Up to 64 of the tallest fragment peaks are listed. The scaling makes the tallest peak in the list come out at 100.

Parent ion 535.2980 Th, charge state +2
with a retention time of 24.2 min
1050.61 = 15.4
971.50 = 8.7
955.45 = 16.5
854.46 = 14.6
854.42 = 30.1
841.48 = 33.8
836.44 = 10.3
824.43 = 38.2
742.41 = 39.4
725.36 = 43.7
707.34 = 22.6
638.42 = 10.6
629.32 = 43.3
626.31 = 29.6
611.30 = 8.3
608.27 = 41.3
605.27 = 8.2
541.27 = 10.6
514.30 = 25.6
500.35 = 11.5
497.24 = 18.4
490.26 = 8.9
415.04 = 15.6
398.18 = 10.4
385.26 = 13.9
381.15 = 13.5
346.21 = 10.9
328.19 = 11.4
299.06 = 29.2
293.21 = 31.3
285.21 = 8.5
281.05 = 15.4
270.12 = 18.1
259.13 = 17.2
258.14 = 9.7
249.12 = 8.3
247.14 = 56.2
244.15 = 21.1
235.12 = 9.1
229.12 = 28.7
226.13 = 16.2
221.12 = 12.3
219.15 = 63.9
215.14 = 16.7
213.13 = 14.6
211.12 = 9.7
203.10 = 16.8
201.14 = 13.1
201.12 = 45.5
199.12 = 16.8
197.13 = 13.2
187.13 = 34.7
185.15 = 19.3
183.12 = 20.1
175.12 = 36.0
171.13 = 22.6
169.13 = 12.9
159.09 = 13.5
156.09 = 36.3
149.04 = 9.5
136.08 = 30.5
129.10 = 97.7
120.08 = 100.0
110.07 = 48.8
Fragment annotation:
175.12 → y1
385.26 → y3
514.30 → y4
629.32 → y5
742.41 → y6
841.48 → y7
229.12 → b2
328.19 → b3
201.12 → a2
First choice: EVVLDEPIR - near certain
Modifications: none
Molecular formula: C47H80N12O16
Theoretical neutral mass: 1068.5815 Da
Precursor error: -0.1 ppm
Share of listed intensity explained: 18%
Order not fixed by the main ion series: E1-V2, P7-I8

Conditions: Proteolytic enzyme: trypsin.